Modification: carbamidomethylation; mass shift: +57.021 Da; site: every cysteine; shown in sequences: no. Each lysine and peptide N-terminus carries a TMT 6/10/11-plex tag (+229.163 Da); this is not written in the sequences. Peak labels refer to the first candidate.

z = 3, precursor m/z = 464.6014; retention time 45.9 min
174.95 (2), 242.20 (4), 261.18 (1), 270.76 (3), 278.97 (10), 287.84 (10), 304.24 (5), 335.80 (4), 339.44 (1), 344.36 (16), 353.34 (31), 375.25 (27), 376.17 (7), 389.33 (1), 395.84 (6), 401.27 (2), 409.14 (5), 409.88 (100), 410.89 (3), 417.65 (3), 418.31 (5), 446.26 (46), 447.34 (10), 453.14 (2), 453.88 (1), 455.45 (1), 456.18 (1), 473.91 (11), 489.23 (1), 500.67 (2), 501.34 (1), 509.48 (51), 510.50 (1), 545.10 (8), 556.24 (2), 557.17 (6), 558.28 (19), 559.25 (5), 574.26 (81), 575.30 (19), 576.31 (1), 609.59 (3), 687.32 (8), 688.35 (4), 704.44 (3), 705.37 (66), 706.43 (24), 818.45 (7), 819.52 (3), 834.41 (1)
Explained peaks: 174.95 (y1 +R), 304.24 (y2 +E), 375.25 (y3 +A), 446.26 (y4 +A), 574.26 (y5 +Q), 287.84 (y5++), 344.36 (y6++ +L), 834.41 (y7 +F), 417.65 (y7++), 558.28 (b3 +ISQ), 705.37 (b4 +F), 353.34 (b4++), 818.45 (b5 +L), 409.88 (b5++), 473.91 (b6++ +Q), 509.48 (b7++ +A), 376.17 (y3 isotope), 447.34 (y4 isotope), 559.25 (b3 isotope), 575.30 (y5 isotope), 706.43 (b4 isotope), 819.52 (b5 isotope)
Match: ISQFLQAAER - 0.99
Modified residues: only the fixed ones | Formula: C59[13C]4H103N16[15N]O18 | Intensity explained: 86% | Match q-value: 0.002 | Protein: Transgelin-2 (TAGLN2, P37802) | Species: Homo sapiens | Cleavage: one end was not made by the enzyme | Order not fixed by the main ion series: I1-Q3

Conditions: Species: Homo sapiens. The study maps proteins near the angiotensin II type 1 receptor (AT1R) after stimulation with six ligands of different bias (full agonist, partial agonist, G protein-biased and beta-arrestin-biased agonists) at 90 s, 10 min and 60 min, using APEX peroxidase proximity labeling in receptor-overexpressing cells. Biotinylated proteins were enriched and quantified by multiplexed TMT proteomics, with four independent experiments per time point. Conditions of this sample: material: cells (streptavidin-enriched proximity-labeled proteins); genotype: doxycycline-inducible AT1R-APEX overexpression; extract: biotin-streptavidin enrichment; method: TMT multiplexed labeling, Orbitrap. For digestion, trypsin was used. Tandem mass spectra were obtained by CID. Low-resolution MS/MS; allow 0.5 m/z on fragment masses.